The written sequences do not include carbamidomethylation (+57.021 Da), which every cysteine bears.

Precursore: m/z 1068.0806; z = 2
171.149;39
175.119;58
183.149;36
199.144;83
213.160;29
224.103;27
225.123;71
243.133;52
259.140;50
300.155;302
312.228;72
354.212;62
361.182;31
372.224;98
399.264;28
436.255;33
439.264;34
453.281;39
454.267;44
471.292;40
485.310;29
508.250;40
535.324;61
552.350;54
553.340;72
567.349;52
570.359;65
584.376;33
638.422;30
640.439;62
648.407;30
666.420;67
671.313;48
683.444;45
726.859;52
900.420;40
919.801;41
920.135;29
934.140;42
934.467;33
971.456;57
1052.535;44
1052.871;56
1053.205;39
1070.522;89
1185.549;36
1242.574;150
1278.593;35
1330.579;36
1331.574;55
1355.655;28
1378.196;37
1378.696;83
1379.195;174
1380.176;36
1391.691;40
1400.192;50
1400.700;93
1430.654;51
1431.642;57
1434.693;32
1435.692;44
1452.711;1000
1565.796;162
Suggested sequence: VVLSK(+43.01)LPIGDVATQYFADR (likely); (+43.01)-VVLSKLPIGDVATQYFADR (long shot)
The site of the modification is ambiguous.
Protein: T-complex protein 1 subunit eta (CCT7, Q99832)
Position in protein: 288-306
Taxon: Homo sapiens
Marked peaks for the first candidate:
171.149;39 [a2]
175.119;58 [y1]
183.149;36 [?]
199.144;83 [b2]
213.160;29 [internal-VL]
224.103;27 [?]
225.123;71 [?]
243.133;52 [?]
259.140;50 [internal-SK(+43.01)]
300.155;302 [?]
312.228;72 [b3]
354.212;62 [internal-LSK(+43.01)-H2O]
361.182;31 [y3]
372.224;98 [internal-LSK(+43.01)]
399.264;28 [b4]
436.255;33 [?]
439.264;34 [?]
453.281;39 [?]
454.267;44 [?]
471.292;40 [internal-VLSK(+43.01)]
485.310;29 [internal-LSK(+43.01)L]
508.250;40 [y4]
535.324;61 [?]
552.350;54 [b5-H2O]
553.340;72 [?]
567.349;52 [?]
570.359;65 [b5]
584.376;33 [?]
638.422;30 [?]
640.439;62 [?]
648.407;30 [?]
666.420;67 [b6-NH3]
671.313;48 [y5]
683.444;45 [b6]
726.859;52 [y13^2]
900.420;40 [y7]
919.801;41 [?]
920.135;29 [?]
934.140;42 [?]
934.467;33 [?]
971.456;57 [y8]
1052.535;44 [?]
1052.871;56 [?]
1053.205;39 [?]
1070.522;89 [y9]
1185.549;36 [y10]
1242.574;150 [y11]
1278.593;35 [?]
1330.579;36 [?]
1331.574;55 [?]
1355.655;28 [y12]
1378.196;37 [?]
1378.696;83 [?]
1379.195;174 [?]
1380.176;36 [?]
1391.691;40 [?]
1400.192;50 [?]
1400.700;93 [?]
1430.654;51 [?]
1431.642;57 [?]
1434.693;32 [y13-H2O]
1435.692;44 [y13-NH3]
1452.711;1000 [y13]
1565.796;162 [y14]

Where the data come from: Sample source (organism): Homo sapiens. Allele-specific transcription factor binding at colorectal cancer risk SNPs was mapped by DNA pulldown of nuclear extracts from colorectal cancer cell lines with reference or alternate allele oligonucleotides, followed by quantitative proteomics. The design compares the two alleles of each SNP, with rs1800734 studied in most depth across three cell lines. Conditions of this sample: strain: LoVo. The protease here was trypsin. Tandem mass spectra were obtained by HCD.